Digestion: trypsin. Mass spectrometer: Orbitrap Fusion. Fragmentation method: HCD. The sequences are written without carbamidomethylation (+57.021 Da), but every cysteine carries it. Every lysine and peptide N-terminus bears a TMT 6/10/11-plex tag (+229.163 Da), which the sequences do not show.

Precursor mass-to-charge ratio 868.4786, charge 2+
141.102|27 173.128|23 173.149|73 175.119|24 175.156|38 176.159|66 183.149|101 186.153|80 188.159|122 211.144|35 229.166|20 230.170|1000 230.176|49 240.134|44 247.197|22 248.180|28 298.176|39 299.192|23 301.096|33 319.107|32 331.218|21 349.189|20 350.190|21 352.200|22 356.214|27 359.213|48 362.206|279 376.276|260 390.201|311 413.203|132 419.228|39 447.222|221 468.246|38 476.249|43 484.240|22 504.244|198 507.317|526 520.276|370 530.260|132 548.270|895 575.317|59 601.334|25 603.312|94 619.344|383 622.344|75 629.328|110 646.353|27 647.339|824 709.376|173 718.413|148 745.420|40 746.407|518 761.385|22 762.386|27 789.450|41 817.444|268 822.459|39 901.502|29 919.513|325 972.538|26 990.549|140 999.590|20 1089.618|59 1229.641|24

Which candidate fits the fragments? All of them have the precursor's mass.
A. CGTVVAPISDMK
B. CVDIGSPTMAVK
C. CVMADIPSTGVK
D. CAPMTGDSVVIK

Choose A, CGTVVAPISDMK. The counts of b and y ions that match are 15 for A, 2 for B, 2 for C and 2 for D.

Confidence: secure, 99%
Annotation:
ion	m/z
intact tag	230.170
b3	548.270
b4	647.339
y2	507.317
b5	746.407
a4	619.344
a3	520.276
y6	919.513
b1	390.201
a1	362.206
b6	817.444
y1	376.276
b2	447.222
y4	709.376
a5	718.413
y7	990.549
internal-PISD	413.203
b3-H2O	530.260
b4-H2O	629.328
internal-PI-CO	183.149
y3	622.344
y8	1089.618
a6	789.450
a2	419.228
y5	822.459
internal-PIS	298.176
internal-PI	211.144
y6-H2O	901.502
y7-H2O	972.538
b10	1229.641